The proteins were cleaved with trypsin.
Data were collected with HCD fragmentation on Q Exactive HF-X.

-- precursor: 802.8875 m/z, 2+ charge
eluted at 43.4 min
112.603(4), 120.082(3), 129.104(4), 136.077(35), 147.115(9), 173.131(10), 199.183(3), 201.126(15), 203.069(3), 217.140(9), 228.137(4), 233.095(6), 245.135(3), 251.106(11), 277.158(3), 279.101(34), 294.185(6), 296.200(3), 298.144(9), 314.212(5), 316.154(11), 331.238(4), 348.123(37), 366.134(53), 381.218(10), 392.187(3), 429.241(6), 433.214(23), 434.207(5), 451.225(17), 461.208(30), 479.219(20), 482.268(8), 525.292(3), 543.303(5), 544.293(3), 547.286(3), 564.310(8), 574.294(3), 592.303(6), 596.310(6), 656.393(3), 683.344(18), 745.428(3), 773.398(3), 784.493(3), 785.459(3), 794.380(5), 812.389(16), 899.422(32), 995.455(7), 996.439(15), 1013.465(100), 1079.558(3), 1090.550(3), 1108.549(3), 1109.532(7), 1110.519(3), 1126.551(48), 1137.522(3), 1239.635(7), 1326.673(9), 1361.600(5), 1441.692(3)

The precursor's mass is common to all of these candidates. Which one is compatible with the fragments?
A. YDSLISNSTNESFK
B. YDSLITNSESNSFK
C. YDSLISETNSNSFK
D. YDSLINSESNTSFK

Option D: YDSLINSESNTSFK. b and y ion matches: 13 for A, 12 for B, 12 for C and 17 for D.

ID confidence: almost certain
Interpreted peaks:
120.08	immonium F
129.10	y1-H2O
136.08	immonium Y
147.12	y1
173.13	internal SL-CO
201.13	internal SL
203.07	internal DS
228.14	internal IN
251.11	a2
277.16	y2-NH3
279.10	b2
294.19	y2
296.20	internal SLI-H2O
298.14	internal DSL-H2O
314.21	internal SLI
316.15	internal DSL
348.12	b3-H2O
366.13	b3
381.22	y3
429.24	internal DSLI
451.23	a4
461.21	b4-H2O
479.22	b4
482.27	y4
564.31	a5
574.29	b5-H2O
592.30	b5
596.31	y5
683.34	y6
794.38	y7-H2O
812.39	y7
899.42	y8
995.46	y9-H2O
996.44	y9-NH3
1013.47	y9
1108.55	y10-H2O
1109.53	y10-NH3
1126.55	y10
1239.64	y11
1326.67	y12
1441.69	y13